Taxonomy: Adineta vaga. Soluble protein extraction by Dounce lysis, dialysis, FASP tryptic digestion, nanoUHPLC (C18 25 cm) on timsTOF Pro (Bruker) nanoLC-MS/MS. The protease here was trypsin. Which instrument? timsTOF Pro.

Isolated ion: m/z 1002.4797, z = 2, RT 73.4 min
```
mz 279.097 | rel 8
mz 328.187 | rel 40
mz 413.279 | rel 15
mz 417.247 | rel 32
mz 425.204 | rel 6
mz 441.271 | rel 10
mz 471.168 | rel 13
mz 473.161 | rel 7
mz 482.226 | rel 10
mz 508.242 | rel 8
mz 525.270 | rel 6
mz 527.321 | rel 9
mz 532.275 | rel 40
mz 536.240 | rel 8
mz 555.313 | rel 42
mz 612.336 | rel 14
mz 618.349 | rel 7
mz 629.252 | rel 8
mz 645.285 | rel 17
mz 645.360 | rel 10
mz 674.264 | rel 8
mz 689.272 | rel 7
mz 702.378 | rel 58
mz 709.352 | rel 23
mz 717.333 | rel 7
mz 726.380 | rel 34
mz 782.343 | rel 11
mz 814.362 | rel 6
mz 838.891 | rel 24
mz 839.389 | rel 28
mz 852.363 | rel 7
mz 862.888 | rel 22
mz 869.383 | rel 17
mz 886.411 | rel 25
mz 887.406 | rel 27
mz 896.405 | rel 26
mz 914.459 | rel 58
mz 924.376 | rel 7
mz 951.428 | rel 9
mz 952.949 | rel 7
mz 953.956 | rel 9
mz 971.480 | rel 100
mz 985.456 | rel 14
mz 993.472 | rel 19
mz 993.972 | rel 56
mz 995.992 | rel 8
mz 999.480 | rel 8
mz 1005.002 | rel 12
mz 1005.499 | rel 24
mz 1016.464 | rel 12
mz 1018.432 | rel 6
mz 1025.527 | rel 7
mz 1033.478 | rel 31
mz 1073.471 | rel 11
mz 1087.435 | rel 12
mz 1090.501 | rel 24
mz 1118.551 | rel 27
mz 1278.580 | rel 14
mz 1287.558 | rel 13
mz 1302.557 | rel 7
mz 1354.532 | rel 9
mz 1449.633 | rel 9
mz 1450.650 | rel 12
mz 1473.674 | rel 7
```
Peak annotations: 417.247 is y(3), 532.275 is y(4), 645.360 is y(5), 702.378 is y(6), 914.459 is y(8), 971.480 is y(9), 1118.551 is y(10), 1278.580 is y(11), 1449.633 is y(13), 782.343 is y(14)(2+), 838.891 is y(15)(2+), 896.405 is y(16)(2+), 952.949 is y(17)(2+), 328.187 is b(3), 441.271 is b(4), 555.313 is b(5), 612.336 is b(6), 726.380 is b(7), 886.411 is b(8), 1033.478 is b(9), 1090.501 is b(10), 887.406 is y(16)-H2O(2+), 709.352 is b(7)-NH3, 869.383 is b(8)-NH3, 1073.471 is b(10)-NH3, 413.279 is a(4), 527.321 is a(5), 993.472 is p-H2O(2+), 993.972 is p-NH3(2+), 839.389 is y(15)(2+) M+1
Rank 1: VLDLNGNC(cam)FGPDGIDEIR (99%)
PTMs: carbamidomethylation on C8 | Chemical formula: C85H134N24O30S | Theoretical neutral mass: 2002.9418 Da | Mass error: +1.5 ppm | Intensity explained: 71% | Residues whose order the peaks leave open: P11-D12, E16-R18